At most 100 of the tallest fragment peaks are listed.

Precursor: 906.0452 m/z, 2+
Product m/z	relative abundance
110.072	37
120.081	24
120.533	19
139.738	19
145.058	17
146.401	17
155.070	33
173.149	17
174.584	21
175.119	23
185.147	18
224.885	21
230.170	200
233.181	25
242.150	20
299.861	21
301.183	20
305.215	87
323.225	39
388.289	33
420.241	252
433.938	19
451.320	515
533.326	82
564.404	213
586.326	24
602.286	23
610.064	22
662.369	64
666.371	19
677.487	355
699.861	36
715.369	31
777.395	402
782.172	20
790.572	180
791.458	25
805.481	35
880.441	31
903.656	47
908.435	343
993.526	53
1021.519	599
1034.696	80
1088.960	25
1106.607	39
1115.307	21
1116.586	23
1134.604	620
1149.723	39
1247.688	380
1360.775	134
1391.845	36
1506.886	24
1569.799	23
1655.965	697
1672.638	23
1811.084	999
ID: [TMTpro]-DLEDMLILIK[TMTpro] - confident, 99%
PTMs: a TMTpro tag on the N-terminus and a TMTpro tag on K10
Explained intensity: 77%
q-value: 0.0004
Taxon: Python bivittatus
Residues the ladder does not order: none
Peak annotations: 305.215 -> intact tag; 420.241 -> b1; 451.320 -> y1; 533.326 -> b2; 564.404 -> y2; 662.369 -> b3; 677.487 -> y3; 777.395 -> b4; 790.572 -> y4; 880.441 -> a5; 903.656 -> y5; 908.435 -> b5; 993.526 -> a6; 1021.519 -> b6; 1034.696 -> y6; 1106.607 -> a7; 1116.586 -> b7-18; 1134.604 -> b7; 1149.723 -> y7; 1247.688 -> b8; 1360.775 -> b9; 1391.845 -> y9; 1811.084 -> parent

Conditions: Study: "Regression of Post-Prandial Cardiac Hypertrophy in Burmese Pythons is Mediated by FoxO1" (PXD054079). The specimen is from Python bivittatus. The sample: material: heart ventricle tissue; mixed: pooled feeding timepoints (TMT multiplex). The proteins had been digested by trypsin. The mass spectrometer was Q Exactive HF-X. Processing: isotope clusters collapsed and converted to charge 1; other peaks left as measured.